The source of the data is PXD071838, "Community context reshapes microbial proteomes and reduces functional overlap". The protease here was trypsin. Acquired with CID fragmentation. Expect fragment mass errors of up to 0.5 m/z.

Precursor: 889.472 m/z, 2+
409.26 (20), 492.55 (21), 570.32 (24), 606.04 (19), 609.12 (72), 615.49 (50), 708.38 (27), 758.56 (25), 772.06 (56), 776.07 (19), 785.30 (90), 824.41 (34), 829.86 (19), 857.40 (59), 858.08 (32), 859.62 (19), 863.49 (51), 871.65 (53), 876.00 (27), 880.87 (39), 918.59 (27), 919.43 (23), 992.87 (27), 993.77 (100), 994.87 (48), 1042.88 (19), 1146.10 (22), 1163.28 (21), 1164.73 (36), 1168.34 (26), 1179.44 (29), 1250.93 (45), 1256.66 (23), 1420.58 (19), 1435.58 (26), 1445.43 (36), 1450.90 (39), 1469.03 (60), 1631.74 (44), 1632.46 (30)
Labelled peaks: y3 at 409.26; y6 at 708.38; y9 at 993.77; y12 at 1250.93; b6 at 615.49; b8 at 785.30; b13 at 1256.66; b15 at 1469.03; b16 at 1631.74; y8-H2O at 918.59; b9-H2O at 824.41; b15-H2O at 1450.90; parent-H2O 2+ at 880.87; y9 iso1 at 994.87
Possible sequences: {"EADIVSGIGNNVSLVYK": "99%"}
Calculated monoisotopic mass: 1776.9258 Da | Matched intensity: 44% | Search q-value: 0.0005 | Neutral mass: 1776.929 Da | Residues whose order the peaks leave open: E1-V5, G7-I8, G9-N11, V12-S13